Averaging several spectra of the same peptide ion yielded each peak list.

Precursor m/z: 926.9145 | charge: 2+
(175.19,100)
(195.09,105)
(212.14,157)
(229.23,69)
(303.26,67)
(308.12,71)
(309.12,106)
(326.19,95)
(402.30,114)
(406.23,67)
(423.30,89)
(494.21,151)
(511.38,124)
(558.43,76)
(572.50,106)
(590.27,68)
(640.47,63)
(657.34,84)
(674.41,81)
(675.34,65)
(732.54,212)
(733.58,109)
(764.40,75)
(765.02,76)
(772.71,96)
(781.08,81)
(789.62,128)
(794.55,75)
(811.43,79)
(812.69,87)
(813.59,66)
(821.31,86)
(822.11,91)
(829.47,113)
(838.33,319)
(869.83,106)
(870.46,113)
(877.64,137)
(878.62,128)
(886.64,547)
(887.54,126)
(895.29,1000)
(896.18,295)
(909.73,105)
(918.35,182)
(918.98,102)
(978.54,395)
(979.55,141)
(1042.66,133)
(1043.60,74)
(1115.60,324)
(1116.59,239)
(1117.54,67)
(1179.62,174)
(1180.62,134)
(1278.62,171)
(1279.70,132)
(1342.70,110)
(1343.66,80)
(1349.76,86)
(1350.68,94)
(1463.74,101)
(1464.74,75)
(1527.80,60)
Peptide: NPNNAYHM(+15.99)YC(+57.02)GIVQR
Posterior probability: 99%
Formula: C78H117N25O24S2; Matched intensity: 47%; Order taken from the database: N1-P2, N4-A5, G11-I12
Identified fragments: {"y1": 175.19, "y2": 303.26, "y3": 402.30, "y5": 572.50, "y6": 732.54, "y7": 895.29, "y8": 1042.66, "y9": 1179.62, "y9++": 590.27, "y10": 1342.70, "y12": 1527.80, "y12++": 764.40, "b2": 212.14, "b3": 326.19, "b5": 511.38, "b6": 674.41, "b7": 811.43, "b7++": 406.23, "b2-NH3": 195.09, "b3-H2O": 308.12, "b3-NH3": 309.12, "b4-NH3": 423.30, "b5-NH3": 494.21, "b6-NH3": 657.34, "b7-NH3": 794.55, "y6 M+1": 733.58, "y7 M+1": 896.18, "y8 M+1": 1043.60, "y9 M+1": 1180.62, "y10 M+1": 1343.66}

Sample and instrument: The sample analysed here came from Zea mays. Fragment ions were generated by HCD. Low-resolution MS/MS; allow 0.5 m/z on fragment masses.